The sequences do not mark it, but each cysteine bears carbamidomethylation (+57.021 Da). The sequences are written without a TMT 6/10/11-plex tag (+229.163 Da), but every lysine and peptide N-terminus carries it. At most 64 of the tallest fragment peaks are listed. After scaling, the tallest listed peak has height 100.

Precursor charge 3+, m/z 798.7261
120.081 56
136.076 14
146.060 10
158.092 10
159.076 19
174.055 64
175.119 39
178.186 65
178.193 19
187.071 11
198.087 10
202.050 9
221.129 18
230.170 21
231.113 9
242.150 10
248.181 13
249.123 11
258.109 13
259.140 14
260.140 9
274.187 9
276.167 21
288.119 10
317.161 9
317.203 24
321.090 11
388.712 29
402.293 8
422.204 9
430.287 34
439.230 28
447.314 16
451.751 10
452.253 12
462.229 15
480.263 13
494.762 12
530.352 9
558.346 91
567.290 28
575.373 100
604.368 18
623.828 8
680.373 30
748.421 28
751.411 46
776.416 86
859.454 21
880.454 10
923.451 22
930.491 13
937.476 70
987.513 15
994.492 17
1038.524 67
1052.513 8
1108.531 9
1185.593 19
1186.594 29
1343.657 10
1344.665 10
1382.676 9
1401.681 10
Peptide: SLQW(diox)M(ox)AGGTFTGEALQYTR (90%)
Molecular formula: C102[13C]4H161N26[15N]O34S; Monoisotopic mass: 2393.1525 Da; Precursor error: +1.7 ppm; Explained intensity: 66%; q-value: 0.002; Protein match: Collagen alpha-1(VI) chain (COL6A1, P12109); Species: Homo sapiens; Measured neutral mass: 2393.156 Da
Fragment matches: 558.346 = b_3, 776.416 = b_4, 937.476 = y_8, 1038.524 = y_9, 120.081 = imm(F), 751.411 = y_6, 175.119 = y_1, 430.287 = b_2, 680.373 = y_5, 748.421 = a_4, 567.290 = y_4, 439.230 = y_3, 317.203 = b_1, 923.451 = b_5, 276.167 = y_2, 859.454 = b_5-64, 230.170 = intact tag, 159.076 = internal-GT, 1185.593 = y_10, 221.129 = internal-TF-28, 994.492 = b_6, 987.513 = b_7-64, 259.140 = y_2-17, 136.076 = imm(Y), 930.491 = b_6-64, 258.109 = internal-GEA, 187.071 = internal-GE, 249.123 = internal-TF, 242.150 = internal-LQ, 880.454 = y_7, 1344.665 = y_12 M+1, 1343.657 = y_12, 158.092 = y_1-17, 288.119 = internal-TGE, 422.204 = y_3-17, 1108.531 = b_8, 1382.676 = y_13-18, 530.352 = a_3, 231.113 = internal-TF-18, 402.293 = a_2

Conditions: The material is from Homo sapiens. Proteins were subjected to digestion with trypsin. These are HCD spectra acquired on Q Exactive.